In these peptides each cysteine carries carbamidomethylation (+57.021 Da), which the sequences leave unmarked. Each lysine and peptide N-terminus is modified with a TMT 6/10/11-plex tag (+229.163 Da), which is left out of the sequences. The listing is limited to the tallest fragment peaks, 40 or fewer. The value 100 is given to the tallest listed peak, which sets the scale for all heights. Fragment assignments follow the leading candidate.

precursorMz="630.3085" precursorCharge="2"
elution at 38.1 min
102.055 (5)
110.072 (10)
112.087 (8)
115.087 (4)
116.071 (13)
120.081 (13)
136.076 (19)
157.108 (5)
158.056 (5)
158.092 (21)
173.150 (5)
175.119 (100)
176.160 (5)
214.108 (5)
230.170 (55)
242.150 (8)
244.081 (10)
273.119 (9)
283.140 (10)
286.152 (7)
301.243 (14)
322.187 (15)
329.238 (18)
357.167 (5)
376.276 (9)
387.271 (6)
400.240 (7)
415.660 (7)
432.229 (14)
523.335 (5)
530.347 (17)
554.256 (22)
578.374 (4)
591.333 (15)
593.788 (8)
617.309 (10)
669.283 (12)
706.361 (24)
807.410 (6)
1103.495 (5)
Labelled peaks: 175.12 y1, 230.17 whole tag, 706.36 b4, 554.26 y4, 158.09 y1-NH3, 136.08 immonium Y, 329.24 b1, 591.33 b3, 301.24 a1, 120.08 immonium F, 669.28 y5, 273.12 y2-NH3, 112.09 immonium R-NH3, 807.41 b5, 157.11 y1-H2O
Call: VFDDTYDR [99%]
Theoretical neutral mass: 1258.6033 Da
Precursor error: -0.7 ppm
Share of listed intensity explained: 63%
Cleavages seen: 5 of 7
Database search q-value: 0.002
Protein match: Carbonic anhydrase 3 (Ca3, P16015)
Species: Mus musculus
Order not fixed by the main ion series: F2-D3, Y6-D7

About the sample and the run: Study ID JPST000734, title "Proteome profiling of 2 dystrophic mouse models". Taxon: Mus musculus. Muscle cryosections lysed in SDS, filter-aided digestion with trypsin, TMT10plex labelling, IPG-IEF pH 3.7-4.9 peptide fractionation; nanoLC C18 with DMSO/formic acid gradient, Q Exactive data-dependent top-5 HCD. Sample conditions: strain: C57BL/6 background; material: tibialis anterior muscle; health: mixed: healthy and Duchenne muscular dystrophy models; time: 16 weeks of age; multiplexed genotypes: wild type, mdx, mdx52 (3 mice each); fraction: IEF fraction 09. Proteins were cut into peptides with trypsin. These are HCD spectra acquired on Q Exactive.